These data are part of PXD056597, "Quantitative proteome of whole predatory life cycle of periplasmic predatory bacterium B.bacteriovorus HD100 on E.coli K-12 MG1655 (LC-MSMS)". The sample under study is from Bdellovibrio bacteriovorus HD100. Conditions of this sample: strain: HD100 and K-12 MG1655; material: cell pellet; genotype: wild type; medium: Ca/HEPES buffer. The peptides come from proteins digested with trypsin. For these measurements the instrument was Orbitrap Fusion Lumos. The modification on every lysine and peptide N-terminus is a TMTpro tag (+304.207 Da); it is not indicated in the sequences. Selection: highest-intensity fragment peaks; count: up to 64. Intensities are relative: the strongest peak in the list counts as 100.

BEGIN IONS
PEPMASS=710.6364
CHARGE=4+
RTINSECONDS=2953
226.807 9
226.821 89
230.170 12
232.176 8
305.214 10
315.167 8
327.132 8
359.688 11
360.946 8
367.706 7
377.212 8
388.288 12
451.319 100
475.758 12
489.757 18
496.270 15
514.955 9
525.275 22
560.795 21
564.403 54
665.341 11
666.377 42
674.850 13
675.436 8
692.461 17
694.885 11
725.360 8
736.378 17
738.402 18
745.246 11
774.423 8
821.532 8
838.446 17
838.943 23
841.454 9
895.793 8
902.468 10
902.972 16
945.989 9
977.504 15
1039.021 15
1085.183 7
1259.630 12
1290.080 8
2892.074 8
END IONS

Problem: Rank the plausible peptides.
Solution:
#1 GDSTAYKGSAEQSEGAQLK, 99%

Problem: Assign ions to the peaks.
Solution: 451.319 = y1, 564.403 = y2, 692.461 = y3, 665.341 = b4, 736.378 = b5, 666.377 = b7++, 694.885 = b8++, 738.402 = b9++, 838.446 = b11++, 902.468 = b12++, 945.989 = b13++, 1039.021 = b15++, 675.436 = y3-NH3, 305.214 = whole tag, 838.943 = b11++ M+1, 902.972 = b12++ M+1

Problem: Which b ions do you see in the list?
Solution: b4, b5, b7, b8, b9, b11, b12, b13 and b15.

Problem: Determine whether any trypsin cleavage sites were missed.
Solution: 1 left uncut: after K7.

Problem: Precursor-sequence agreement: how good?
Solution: The calculated m/z equals 710.6368; accordingly, the error equals -0.6 ppm.